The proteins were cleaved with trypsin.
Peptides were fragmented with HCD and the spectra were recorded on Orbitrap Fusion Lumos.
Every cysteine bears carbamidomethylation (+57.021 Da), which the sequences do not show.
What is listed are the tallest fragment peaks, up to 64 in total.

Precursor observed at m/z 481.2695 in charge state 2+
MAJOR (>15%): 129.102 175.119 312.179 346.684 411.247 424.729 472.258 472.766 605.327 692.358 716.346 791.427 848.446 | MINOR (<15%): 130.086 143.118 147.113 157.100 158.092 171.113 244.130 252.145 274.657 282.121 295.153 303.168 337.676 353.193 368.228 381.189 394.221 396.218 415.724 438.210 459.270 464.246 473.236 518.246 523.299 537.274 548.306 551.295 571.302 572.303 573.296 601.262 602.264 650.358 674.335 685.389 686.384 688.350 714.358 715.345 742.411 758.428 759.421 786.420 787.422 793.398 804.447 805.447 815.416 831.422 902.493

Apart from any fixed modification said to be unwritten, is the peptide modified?
None.

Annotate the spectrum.
ion	m/z
a2+	143.12
y1-NH3+	158.09
b2+	171.11
y1+	175.12
int(GVS)	244.13
y4++	274.66
int(SGH)	282.12
y2-NH3+	295.15
y5++	303.17
y2+	312.18
y6-H2O++	337.68
y6++	346.68
int(VSGH)	381.19
y7++	396.22
y3+	411.25
y8-H2O++	415.72
y8++	424.73
a6+	523.30
y4+	548.31
b6+	551.30
y5+	605.33
b7+	650.36
y6+	692.36
b8+	787.42
y7+	791.43
y8-NH3+	831.42
y8+	848.45

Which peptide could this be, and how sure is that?
1. LGVSGHVHR (99%)

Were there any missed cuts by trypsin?
The peptide contains none.

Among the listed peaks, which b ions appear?
b2, b6, b7 and b8.

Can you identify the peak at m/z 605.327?
Ion y5+ is the peak at m/z 605.327: the last 5 residues (GHVHR), charge 1+.

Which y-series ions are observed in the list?
y1, y2, y3, y4, y5, y6, y7 and y8.